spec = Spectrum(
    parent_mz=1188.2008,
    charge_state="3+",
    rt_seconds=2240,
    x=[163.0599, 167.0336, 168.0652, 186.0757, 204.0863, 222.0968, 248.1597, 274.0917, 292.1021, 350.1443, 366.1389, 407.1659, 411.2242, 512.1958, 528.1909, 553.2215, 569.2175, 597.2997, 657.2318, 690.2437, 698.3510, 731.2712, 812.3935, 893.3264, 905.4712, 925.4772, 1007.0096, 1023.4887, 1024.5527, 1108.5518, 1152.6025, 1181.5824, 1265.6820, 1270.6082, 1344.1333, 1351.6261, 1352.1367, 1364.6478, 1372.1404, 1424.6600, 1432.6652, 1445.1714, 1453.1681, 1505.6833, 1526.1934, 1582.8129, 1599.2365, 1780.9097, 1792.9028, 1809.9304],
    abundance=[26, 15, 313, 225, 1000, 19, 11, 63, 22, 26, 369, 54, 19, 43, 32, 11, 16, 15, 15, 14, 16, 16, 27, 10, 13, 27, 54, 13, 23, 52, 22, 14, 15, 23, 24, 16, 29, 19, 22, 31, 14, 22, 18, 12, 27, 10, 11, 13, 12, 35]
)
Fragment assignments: y2+ (248.1597), y3+ (411.2242), y4+ (597.2997), y5+ (698.3510), y6+ (812.3935), y7+ (925.4772), y8+ (1024.5527), y9+ (1152.6025), y10+ (1265.6820), y13+ (1582.8129), HexNAc-2H2O oxonium (168.0652), HexNAc-H2O oxonium (186.0757), HexNAc oxonium (204.0863), HexHexNAc oxonium (366.1389), HexHexNAcFuc oxonium (512.1958), Hex2HexNAc oxonium (528.1909), Y0++ (905.4712), Y1++ (1007.0096), Y2++ (1108.5518), Y2+Fuc++ (1181.5824), Y4++ (1270.6082), Y5++ (1351.6261), Y0+ (1809.9304), Y5++ 13C (1352.1367)
Best candidate: LNDTTLQVLNTWYTK plus an N-glycan near 1753 Da; its composition is open [90%]
Neutral mass: 3561.581 Da

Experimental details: Proteins were cut into peptides with trypsin. Peptide fragmentation: HCD.